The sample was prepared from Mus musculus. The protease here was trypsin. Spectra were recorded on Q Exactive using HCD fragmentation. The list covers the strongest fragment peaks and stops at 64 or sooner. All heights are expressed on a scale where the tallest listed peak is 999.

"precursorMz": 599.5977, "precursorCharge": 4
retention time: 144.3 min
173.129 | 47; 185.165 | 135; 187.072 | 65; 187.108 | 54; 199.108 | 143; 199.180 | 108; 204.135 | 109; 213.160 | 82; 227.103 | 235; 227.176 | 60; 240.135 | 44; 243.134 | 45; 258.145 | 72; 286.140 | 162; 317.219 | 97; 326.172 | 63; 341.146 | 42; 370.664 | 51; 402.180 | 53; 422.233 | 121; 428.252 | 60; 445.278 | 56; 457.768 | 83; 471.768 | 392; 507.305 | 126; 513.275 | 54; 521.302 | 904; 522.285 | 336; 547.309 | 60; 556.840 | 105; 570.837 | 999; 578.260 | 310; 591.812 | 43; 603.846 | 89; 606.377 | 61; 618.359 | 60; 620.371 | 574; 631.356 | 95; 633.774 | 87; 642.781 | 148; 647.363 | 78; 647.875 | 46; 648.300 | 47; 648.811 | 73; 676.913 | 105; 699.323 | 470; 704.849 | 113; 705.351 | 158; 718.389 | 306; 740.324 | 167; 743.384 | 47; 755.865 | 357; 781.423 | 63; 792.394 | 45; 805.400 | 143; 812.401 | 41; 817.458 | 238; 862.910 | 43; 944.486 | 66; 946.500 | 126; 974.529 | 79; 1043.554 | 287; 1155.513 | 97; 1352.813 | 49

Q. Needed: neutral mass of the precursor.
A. 2394.362 Da. Working: subtract the proton mass 1.00728 from the m/z, then multiply by 4.

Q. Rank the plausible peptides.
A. LIHRGHEVVVVIPEVSWQLGK (confidence 99%)

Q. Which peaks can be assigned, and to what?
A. 185.165 is internal VI-CO; 187.108 is y2-NH3; 199.108 is internal PE-CO; 199.180 is a2; 204.135 is y2; 213.160 is internal VI; 227.103 is internal PE; 227.176 is b2; 317.219 is y3; 326.172 is internal PEV; 402.180 is internal SWQ; 422.233 is b7^2; 428.252 is y4-NH3; 445.278 is y4; 471.768 is b8^2; 513.275 is y9-H2O^2; 521.302 is b9^2; 522.285 is y9^2; 570.837 is b10^2; 620.371 is b11^2; 631.356 is y5; 676.913 is b12^2; 718.389 is y6; 817.458 is y7; 946.500 is y8; 1043.554 is y9; 1352.813 is b12

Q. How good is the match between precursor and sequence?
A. The theoretical m/z is 599.5957, which gives an error of +3.4 ppm.

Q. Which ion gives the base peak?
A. At m/z 570.837 the ion is b10^2, which denotes the first 10 residues (LIHRGHEVVV), charge 2+.